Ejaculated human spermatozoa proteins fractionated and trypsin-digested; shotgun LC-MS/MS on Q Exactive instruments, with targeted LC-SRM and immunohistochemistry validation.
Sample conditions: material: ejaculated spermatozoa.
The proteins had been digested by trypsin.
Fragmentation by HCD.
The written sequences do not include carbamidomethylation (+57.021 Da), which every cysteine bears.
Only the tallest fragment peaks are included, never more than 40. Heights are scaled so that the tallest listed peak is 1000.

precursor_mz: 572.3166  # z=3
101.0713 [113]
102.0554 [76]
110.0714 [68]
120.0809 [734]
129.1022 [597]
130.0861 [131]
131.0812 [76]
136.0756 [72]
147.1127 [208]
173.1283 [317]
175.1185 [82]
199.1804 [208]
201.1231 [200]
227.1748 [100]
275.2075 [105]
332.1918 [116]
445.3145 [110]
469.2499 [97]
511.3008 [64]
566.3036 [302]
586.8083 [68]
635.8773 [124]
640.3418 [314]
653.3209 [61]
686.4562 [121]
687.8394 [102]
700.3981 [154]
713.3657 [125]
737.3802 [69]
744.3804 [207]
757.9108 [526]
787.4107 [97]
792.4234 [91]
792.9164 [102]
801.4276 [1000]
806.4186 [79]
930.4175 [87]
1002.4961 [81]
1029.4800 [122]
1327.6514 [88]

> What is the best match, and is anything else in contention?
  LSDEEREAVLQGLKK | very strong

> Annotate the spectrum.
m/z 801.43: y14^2
m/z 129.10: y1-18
m/z 757.91: y13^2
m/z 173.13: a2
m/z 147.11: y1
m/z 201.12: b2
m/z 700.40: y12^2
m/z 130.09: y1-17
m/z 635.88: y11^2
m/z 1029.48: b9
m/z 686.46: y6
m/z 101.07: imm(Q)
m/z 445.31: y4
m/z 275.21: y2
m/z 792.92: y14-17^2
m/z 792.42: y14-18^2
m/z 1327.65: b12
m/z 930.42: b8
m/z 102.06: imm(E)

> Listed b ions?
b2, b8, b9 and b12.

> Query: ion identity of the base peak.
Peak at m/z 801.4276, assigned y14^2: the last 14 residues (SDEEREAVLQGLKK), charge 2+.